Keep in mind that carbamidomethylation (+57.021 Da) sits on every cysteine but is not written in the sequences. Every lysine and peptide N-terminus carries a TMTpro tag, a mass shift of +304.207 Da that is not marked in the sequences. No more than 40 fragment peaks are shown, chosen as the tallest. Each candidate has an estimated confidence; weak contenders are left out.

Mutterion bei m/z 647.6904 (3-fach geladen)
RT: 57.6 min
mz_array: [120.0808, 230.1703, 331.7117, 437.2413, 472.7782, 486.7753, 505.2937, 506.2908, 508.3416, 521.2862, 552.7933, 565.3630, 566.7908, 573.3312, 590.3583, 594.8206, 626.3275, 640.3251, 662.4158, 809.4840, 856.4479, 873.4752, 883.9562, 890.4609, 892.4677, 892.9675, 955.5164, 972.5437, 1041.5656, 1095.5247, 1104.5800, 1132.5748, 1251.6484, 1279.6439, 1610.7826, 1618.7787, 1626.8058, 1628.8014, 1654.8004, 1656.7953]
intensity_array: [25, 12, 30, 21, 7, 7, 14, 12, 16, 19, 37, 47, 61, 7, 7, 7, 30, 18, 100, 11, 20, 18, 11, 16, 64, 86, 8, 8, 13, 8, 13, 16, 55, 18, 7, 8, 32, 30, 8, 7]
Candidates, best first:
1) REPGEVCFPGGK (0.99)
Monoisotopic mass: 1940.0435 Da; Error: +3.0 ppm; Share of listed intensity explained: 54%; Cleavages seen: 7 of 11; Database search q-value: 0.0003; Measured neutral mass: 1940.049 Da; Order not shown by the fragments: R1-E2, P3-E5, G11-K12
Matched peaks: imm(F) 120.0808; y4^2 331.7117; b5^2 437.2413; b6^2 486.7753; y2 508.3416; y3 565.3630; b7^2 566.7908; b2-17 573.3312; b2 590.3583; b8^2 640.3251; y4 662.4158; y5 809.4840; b5-17 856.4479; b5 873.4752; b6-17 955.5164; b6 972.5437; a7 1104.5800; b7 1132.5748; a8 1251.6484; b8 1279.6439

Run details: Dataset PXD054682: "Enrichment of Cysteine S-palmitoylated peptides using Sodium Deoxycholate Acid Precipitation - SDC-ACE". Species listed for the study: Acyrthosiphon pisum and Mus musculus. Recorded for this sample: material: tissue membrane protein fraction (pooled TMT mix of six tissues); tmt channels: kidney, heart, brain, liver, brown adipose tissue, white adipose tissue (2 replicates each), tissue mixture; extract: SDC-ACE enriched de-palmitoylated peptides; method: TMTpro labelling, high pH RP fractionation, Orbitrap Exploris 480, HCD; fraction: high pH fraction 05. Digest: trypsin. Dissociation method: HCD.